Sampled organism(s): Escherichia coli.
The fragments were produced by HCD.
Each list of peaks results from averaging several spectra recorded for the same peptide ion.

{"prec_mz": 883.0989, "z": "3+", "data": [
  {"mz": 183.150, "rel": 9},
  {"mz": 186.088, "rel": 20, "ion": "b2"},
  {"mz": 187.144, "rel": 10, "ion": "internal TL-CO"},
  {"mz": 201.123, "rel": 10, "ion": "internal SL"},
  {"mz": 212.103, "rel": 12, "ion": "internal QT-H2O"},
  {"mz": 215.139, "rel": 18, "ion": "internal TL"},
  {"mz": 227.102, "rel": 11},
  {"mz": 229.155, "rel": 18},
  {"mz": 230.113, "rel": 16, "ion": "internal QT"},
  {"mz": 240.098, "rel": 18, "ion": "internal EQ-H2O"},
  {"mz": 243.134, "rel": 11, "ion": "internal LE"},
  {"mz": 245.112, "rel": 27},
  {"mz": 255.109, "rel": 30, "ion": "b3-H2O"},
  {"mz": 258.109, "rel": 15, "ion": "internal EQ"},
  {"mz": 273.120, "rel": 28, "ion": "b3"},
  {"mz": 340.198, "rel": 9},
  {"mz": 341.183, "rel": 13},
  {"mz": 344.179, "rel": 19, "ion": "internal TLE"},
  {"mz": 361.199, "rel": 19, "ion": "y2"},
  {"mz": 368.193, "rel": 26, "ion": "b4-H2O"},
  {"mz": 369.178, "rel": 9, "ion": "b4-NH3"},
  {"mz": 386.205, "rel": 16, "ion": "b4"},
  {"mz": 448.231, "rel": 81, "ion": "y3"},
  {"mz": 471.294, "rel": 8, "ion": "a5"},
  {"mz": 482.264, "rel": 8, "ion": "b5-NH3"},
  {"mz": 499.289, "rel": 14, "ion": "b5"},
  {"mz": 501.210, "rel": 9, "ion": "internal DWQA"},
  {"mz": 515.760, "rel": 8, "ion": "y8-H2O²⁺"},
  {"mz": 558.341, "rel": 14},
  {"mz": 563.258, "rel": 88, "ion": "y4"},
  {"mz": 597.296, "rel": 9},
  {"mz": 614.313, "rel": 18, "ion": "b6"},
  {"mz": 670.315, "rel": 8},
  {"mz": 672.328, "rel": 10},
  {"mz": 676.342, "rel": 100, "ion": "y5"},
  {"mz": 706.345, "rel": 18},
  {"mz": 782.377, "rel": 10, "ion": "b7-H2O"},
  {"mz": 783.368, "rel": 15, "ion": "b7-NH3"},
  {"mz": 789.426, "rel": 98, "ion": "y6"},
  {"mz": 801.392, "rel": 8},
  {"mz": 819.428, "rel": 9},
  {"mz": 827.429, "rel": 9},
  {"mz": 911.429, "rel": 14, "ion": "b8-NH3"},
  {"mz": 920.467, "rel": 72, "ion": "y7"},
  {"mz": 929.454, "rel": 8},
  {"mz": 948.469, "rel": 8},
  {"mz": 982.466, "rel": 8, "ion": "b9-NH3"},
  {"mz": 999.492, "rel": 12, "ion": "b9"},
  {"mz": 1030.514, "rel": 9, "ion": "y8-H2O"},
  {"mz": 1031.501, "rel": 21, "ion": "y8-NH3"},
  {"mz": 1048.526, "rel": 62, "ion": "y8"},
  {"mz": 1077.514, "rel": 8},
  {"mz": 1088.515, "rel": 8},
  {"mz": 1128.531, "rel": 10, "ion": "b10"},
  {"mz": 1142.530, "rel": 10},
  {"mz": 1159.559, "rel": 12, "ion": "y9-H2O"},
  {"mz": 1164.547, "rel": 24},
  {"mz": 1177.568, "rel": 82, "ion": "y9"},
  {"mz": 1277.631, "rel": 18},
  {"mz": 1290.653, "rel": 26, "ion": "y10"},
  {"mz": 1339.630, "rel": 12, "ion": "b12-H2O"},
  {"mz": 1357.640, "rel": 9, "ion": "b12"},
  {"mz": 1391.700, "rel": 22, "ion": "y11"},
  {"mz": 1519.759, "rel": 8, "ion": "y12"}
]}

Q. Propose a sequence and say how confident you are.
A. ANSLLDWQAEQTLEQMLLDSWR [99%]

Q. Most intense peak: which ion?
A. Identity of m/z 676.342: y5 - the last 5 residues (LDSWR), charge 1+.